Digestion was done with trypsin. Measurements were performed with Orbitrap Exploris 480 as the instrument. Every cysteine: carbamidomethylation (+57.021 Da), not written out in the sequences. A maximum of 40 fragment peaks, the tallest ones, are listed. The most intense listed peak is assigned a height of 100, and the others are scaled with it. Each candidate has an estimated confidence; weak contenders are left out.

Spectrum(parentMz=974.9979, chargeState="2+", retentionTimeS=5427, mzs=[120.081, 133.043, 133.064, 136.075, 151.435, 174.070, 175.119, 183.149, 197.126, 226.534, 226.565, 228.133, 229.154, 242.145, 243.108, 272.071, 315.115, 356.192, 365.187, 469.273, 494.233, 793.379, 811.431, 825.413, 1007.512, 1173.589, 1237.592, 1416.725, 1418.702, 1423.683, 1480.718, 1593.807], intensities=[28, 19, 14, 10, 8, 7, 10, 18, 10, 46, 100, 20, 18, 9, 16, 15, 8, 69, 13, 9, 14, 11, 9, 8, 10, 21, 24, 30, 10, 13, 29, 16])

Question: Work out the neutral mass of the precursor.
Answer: With 1.00728 as the proton mass, (m/z − 1.00728) × 2 = 1947.981 Da.

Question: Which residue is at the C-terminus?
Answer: Lysine (K)

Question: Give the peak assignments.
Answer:
mz,ion
365.187,y3 +M(ox)AK
494.233,y4 +E
793.379,y7 +DAI
1007.512,y9 +TL
1237.592,y11 +TE
1423.683,y13 +SV
1480.718,y14 +G
1593.807,y15 +I
228.133,b2 +LN
356.192,b3 +Q
469.273,b4 +I
1416.725,y14-CH4SO

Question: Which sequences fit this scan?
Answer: LNQIGSVTETLDAIEM(ox)AK
Match confidence: 0.99